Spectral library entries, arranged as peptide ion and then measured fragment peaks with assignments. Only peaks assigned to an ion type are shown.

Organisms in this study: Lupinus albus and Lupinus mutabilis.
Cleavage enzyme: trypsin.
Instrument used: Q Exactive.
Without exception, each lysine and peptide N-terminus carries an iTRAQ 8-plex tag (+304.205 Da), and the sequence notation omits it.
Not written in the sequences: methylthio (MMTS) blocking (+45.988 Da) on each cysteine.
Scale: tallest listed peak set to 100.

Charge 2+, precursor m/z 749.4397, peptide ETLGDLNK
[305.213,65] cleaved tag
[434.255,100] b1
[451.319,68] y1
[535.303,35] b2
[565.362,29] y2
[648.385,27] b3
[678.444,42] y3
[705.410,12] b4
[740.431,34] prec-H2O++
[820.435,76] b5
[850.492,36] y5
[933.525,27] b6
[963.572,18] y6
[1047.564,34] b7
[1064.612,56] y7
Confidence in the match: 99%